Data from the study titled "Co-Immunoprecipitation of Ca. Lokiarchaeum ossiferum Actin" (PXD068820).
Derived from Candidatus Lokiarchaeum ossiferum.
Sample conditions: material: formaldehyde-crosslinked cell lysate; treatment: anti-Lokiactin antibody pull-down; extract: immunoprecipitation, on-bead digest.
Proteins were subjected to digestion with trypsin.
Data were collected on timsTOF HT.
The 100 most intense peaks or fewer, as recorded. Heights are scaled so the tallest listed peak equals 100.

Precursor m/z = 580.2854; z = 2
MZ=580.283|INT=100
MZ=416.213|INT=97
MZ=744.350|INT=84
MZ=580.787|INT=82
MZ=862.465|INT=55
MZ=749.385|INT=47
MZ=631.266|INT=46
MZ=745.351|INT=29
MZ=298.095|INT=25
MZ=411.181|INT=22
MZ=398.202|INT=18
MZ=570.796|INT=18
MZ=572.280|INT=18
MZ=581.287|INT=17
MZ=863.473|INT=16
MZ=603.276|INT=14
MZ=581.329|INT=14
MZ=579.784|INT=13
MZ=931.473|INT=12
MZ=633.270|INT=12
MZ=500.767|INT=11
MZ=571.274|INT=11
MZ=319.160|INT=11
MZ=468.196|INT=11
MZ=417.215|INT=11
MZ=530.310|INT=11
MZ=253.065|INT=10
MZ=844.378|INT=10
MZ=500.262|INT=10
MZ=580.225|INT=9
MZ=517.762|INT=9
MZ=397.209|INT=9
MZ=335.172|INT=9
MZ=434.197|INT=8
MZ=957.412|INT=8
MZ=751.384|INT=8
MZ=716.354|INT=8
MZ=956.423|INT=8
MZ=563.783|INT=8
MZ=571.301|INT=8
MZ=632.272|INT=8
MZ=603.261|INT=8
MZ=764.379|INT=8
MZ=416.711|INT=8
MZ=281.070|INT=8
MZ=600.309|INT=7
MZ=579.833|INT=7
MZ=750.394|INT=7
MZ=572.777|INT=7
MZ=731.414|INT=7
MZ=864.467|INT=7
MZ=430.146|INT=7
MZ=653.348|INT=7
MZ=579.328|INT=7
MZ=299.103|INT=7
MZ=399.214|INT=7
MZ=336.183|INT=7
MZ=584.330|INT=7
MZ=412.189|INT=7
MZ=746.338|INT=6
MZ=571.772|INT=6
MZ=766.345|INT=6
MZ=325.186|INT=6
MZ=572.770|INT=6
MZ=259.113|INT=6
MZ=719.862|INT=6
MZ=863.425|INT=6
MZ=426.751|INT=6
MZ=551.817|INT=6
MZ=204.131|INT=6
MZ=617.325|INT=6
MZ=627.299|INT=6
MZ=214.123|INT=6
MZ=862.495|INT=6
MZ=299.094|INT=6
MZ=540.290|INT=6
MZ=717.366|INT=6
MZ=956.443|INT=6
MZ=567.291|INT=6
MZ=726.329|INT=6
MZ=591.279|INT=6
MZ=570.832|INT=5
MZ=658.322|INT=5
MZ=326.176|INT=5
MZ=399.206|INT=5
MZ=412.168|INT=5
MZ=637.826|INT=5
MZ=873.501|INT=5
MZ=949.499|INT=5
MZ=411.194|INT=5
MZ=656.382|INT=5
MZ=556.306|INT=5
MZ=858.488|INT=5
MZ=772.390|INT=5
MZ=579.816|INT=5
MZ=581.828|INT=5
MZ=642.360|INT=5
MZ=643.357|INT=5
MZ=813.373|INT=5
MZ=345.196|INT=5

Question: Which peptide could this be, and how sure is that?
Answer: C(cam)HLGYIPN(deam)GK (very high)

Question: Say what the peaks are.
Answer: 204.131 y(2)+, 319.160 y(3)+, 416.213 y(4)+, 749.385 y(7)+, 862.465 y(8)+, 500.262 y(9)++, 298.095 b(2)+, 411.181 b(3)+, 468.196 b(4)+, 631.266 b(5)+, 744.350 b(6)+, 956.423 b(8)+, 398.202 y(4)-H2O+, 726.329 b(6)-H2O+, 716.354 a(6)+, 571.274 prec-H2O++, 580.283 prec++, 399.206 y(4)-H2O+ isotope, 412.189 b(3)+ isotope, 417.215 y(4)+ isotope, 500.767 y(9)++ isotope, 571.772 prec-H2O++ isotope, 580.787 prec++ isotope, 581.287 prec++ 2nd isotope, 632.272 b(5)+ isotope, 745.351 b(6)+ isotope, 750.394 y(7)+ isotope, 863.473 y(8)+ isotope

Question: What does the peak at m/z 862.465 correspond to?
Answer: The ion at m/z 862.465 is y(8)+, corresponding to the last 8 residues (LGYIPNGK), charge 1+.

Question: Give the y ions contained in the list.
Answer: y2, y3, y4, y7, y8 and y9.

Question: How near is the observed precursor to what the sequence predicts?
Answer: theoretical_mz=580.2819; error=+6.1 ppm.